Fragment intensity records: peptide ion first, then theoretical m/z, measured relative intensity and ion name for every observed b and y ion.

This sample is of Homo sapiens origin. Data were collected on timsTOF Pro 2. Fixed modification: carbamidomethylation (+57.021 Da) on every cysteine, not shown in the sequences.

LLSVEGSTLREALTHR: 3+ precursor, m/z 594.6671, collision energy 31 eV
227.175	215	b2+
314.207	161	b3+
526.310	425	y4+
548.815	301	y9++
593.327	296	b11++
597.347	152	y5+
620.841	399	y11++
685.363	557	y12++
686.372	238	b7+
726.389	158	y6+
734.897	218	y13++
778.413	999	y14++
834.955	342	y15++

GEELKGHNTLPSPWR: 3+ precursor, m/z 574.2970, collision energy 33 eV
316.114	554	b3+
321.672	481	y5++
376.190	446	b7++
429.198	575	b4+
433.212	905	b8++
458.251	999	y3+
483.736	554	b9++
540.278	496	b10++
545.283	352	y4+
557.293	381	b5+
614.314	144	b6+
632.320	424	b12++
642.336	633	y5+
646.847	618	y11++
703.389	331	y12++
751.373	481	b7+
755.420	417	y6+
767.910	618	y13++
832.431	611	y14++
856.468	510	y7+
865.416	223	b8+
966.464	611	b9+
970.510	395	y8+
1079.548	295	b10+

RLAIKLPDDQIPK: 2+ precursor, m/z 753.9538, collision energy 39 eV
244.166	349	y2+
341.230	699	b3+
357.250	592	y3+
454.314	699	b4+
485.308	921	y4+
582.409	776	b5+
600.335	999	y5+
695.493	504	b6+
812.415	611	y7+
907.572	640	b8+
925.499	766	y8+
1022.599	699	b9+
1053.594	223	y9+
1150.658	553	b10+
1263.742	669	b11+

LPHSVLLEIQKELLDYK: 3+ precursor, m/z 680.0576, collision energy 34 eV
310.176	403	y2+
348.203	235	b3+
425.203	627	y3+
435.235	428	b4+
445.261	438	b8++
454.758	148	y7++
534.303	97	b5+
538.287	260	y4+
647.388	423	b6+
694.401	418	b12++
750.943	178	b13++
752.935	352	y12++
760.472	810	b7+
780.414	387	y6+
802.469	372	y13++
807.485	474	b14++
845.985	408	y14++
864.998	382	b15++
889.514	347	b8+
908.509	999	y7+
914.514	454	y15++
946.530	377	b16++
963.041	887	y16++
1002.598	764	b9+
1036.567	362	y8+
1149.651	408	y9+
1258.752	112	b11+
1278.694	46	y10+
1603.931	331	y13+

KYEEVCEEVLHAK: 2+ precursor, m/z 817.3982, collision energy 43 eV
421.208	688	b3+
567.361	756	y5+
649.319	999	b5+
696.404	472	y6+
825.446	837	y7+
938.392	891	b7+
985.477	446	y8+
1067.435	756	b8+
1084.546	742	y9+
1213.588	122	y10+
1279.588	607	b10+
1342.631	904	y11+

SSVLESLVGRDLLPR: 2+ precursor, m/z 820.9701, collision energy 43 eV
272.172	605	y2+
274.140	999	b3+
498.340	833	y4+
613.367	500	y5+
815.451	648	b8+
826.489	754	y7+
925.558	552	y8+
1125.674	280	y10+
1143.600	657	b11+
1254.716	754	y11+
1256.684	570	b12+
1369.769	79	b13+

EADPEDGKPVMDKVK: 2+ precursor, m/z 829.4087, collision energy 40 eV
374.276	715	y3+
657.236	749	b6+
816.465	999	y7+
842.353	397	b8+
1001.581	238	y9+
1116.608	806	y10+
1511.705	102	b14+

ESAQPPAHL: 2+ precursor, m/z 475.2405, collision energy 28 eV
269.161	722	y2+
288.119	722	b3+
437.251	903	y4+
534.303	999	y5+
610.283	674	b6+
662.362	650	y6+
681.320	686	b7+
733.399	891	y7+
820.431	409	y8+

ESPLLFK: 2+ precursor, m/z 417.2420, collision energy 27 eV
294.181	440	y2+
407.265	764	y3+
520.349	354	y4+
540.303	380	b5+
617.402	999	y5+
704.434	278	y6+

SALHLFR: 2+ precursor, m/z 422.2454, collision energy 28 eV
322.187	328	y2+
409.219	389	b4+
435.271	315	y3+
572.330	999	y4+
685.414	266	y5+

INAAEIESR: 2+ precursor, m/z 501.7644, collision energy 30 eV
228.134	345	b2+
262.151	270	y2+
299.171	274	b3+
391.194	310	y3+
499.251	371	b5+
504.278	521	y4+
612.335	40	b6+
633.320	999	y5+
704.357	605	y6+
741.378	124	b7+
775.394	827	y7+
828.410	407	b8+
889.437	358	y8+